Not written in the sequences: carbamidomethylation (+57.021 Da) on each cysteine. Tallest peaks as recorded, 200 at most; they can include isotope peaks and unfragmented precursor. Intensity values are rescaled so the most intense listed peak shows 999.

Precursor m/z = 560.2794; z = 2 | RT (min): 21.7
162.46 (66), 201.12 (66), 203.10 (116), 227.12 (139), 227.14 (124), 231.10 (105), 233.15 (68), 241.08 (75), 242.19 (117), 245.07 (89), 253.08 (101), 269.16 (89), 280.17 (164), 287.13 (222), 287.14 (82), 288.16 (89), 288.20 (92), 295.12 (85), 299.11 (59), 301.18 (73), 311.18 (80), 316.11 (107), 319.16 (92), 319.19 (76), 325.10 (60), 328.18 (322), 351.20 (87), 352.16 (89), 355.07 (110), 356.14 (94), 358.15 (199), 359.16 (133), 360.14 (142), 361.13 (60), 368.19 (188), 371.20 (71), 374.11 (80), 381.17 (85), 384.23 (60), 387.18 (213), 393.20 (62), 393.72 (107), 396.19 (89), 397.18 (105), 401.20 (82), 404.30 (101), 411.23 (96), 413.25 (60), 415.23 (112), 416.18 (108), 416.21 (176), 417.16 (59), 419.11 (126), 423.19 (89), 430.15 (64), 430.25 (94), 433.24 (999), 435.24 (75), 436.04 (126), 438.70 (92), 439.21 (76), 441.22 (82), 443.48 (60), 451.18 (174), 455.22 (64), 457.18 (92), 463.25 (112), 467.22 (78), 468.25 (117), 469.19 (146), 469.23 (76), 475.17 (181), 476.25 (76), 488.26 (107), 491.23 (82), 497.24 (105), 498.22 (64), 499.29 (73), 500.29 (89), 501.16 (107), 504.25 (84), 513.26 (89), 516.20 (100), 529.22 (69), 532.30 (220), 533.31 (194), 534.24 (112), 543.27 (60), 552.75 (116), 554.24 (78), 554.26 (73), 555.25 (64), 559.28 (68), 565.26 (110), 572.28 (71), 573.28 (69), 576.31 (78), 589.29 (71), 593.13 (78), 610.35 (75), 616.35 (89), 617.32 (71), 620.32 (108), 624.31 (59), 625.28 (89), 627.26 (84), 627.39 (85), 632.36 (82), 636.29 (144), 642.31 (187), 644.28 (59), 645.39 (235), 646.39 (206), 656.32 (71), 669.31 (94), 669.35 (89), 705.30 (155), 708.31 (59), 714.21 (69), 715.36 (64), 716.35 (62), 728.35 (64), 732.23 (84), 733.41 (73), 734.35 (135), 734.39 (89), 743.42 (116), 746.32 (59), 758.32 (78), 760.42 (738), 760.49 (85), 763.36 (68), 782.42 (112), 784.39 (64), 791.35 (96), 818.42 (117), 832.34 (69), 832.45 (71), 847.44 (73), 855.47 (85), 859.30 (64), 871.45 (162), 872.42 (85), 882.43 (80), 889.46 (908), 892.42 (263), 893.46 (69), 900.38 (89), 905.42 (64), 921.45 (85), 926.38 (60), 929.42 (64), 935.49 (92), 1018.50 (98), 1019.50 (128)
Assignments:
319.19 → y3+ +ATK
433.24 → y4+ +N
532.30 → y5+ +V
645.39 → y6+ +L
760.42 → y7+ +D
889.46 → y8+ +E
1018.50 → y9+ +E
231.10 → b2+ +TE
360.14 → b3+ +E
475.17 → b4+ +D
415.23 → y4-H2O+
416.21 → y4-NH3+
627.39 → y6-H2O+
871.45 → y8-H2O+
872.42 → y8-NH3+
669.31 → b6-H2O+
287.13 → int. NAT
328.18 → int. DLV
374.11 → int. EED
First choice: TEEDLVNATK (secure)
Monoisotopic mass: 1118.5455 Da
Precursor error: -1.1 ppm
Explained intensity: 28%
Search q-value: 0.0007
Precursor neutral mass: 1118.544 Da
Residues whose order the peaks leave open: A8-K10

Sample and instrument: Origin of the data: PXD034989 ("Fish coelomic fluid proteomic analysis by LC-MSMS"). The digestion used trypsin. Instrument: timsTOF Pro.